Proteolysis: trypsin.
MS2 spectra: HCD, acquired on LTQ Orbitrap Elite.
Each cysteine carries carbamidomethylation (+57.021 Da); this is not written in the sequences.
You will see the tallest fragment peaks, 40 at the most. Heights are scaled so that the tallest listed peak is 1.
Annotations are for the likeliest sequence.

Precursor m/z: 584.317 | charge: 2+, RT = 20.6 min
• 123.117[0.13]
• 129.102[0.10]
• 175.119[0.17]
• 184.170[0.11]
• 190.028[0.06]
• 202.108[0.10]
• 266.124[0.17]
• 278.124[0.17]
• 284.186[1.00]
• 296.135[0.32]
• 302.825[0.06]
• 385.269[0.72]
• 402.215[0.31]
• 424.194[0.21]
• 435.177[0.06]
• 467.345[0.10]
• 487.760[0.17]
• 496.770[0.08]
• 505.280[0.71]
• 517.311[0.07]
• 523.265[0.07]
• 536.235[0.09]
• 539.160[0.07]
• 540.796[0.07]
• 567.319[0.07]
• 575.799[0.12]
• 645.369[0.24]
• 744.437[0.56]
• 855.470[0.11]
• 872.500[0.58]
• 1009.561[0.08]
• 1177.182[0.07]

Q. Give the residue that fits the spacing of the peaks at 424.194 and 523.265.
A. Observed 99.071, residue mass 99.068, matched to valine (V).

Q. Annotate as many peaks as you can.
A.
175.119,y(1)
266.124,int(HQ)
278.124,b(3)-18
296.135,b(3)
424.194,b(4)
496.770,y(8)-17^2
505.280,y(8)^2
517.311,y(4)
523.265,b(5)
540.796,y(9)^2
575.799,prec-17^2
645.369,y(5)
744.437,y(6)
855.470,y(7)-17
872.500,y(7)
1009.561,y(8)

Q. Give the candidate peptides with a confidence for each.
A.
* SAHQVQQTLR (99%)

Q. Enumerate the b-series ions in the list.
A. b3, b4 and b5.

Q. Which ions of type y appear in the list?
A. y1, y4, y5, y6, y7, y8 and y9.